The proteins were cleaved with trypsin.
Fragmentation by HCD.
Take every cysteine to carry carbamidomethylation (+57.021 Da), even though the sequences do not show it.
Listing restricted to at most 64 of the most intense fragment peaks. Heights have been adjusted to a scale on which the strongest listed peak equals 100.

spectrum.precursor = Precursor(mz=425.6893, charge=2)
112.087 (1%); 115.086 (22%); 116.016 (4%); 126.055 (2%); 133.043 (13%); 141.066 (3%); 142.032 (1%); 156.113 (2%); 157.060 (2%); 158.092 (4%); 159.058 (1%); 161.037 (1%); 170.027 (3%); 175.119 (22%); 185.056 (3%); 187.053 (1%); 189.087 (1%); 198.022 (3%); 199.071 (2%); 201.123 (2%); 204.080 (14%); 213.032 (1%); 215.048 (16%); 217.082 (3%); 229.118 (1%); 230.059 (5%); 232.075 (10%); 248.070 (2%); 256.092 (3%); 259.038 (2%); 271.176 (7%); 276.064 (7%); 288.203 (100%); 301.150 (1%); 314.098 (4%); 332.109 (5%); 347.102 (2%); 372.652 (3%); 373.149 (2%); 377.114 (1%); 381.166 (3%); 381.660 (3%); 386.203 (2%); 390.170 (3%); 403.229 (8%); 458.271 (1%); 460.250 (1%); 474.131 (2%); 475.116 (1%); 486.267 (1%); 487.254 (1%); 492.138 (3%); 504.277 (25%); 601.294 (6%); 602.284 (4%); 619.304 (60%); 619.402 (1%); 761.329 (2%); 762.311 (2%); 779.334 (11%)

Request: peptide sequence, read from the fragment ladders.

The precursor ion (m/z 425.6893, charge 2+) has a neutral mass of 849.364 Da.

The y ions, taken from the C-terminus, build up from water plus a proton (19.018):
y1 175.119: +156.101 = R
y2 288.203: +113.084 = L/I
y3 403.229: +115.026 = D
y4 504.277: +101.048 = T
y5 619.304: +115.027 = D
y6 779.334: +160.030 = C(+57.02)
From the final y ion to the whole peptide (MH+): 71.04 = A

From the N-terminus, the b series, with one proton (1.007) as its origin:
b2 232.075: +231.068 = possibly A + C(+57.02) (order not shown)
b3 347.102: +115.027 = D

Match = ACDTDLR, mass (calc.) = 849.365 Da. Telling L from I takes more than these masses.

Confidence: near certain, 99%
Ions assigned:
175.119: y1
288.203: y2
403.229: y3
504.277: y4
619.304: y5
779.334: y6
390.170: y6++
232.075: b2
347.102: b3
158.092: y1-NH3
271.176: y2-NH3
386.203: y3-NH3
486.267: y4-H2O
487.254: y4-NH3
601.294: y5-H2O
301.150: y5-H2O++
761.329: y6-H2O
762.311: y6-NH3
381.166: y6-H2O++
381.660: y6-NH3++
204.080: a2
189.087: internal DT-CO
199.071: internal DT-H2O
201.123: internal DL-CO
217.082: internal DT
229.118: internal DL
248.070: internal CD-CO
276.064: internal CD
314.098: internal DTD-H2O
332.109: internal DTD
377.114: internal CDT
492.138: internal CDTD
112.087: imm(R-NH3)
133.043: imm(C(cam))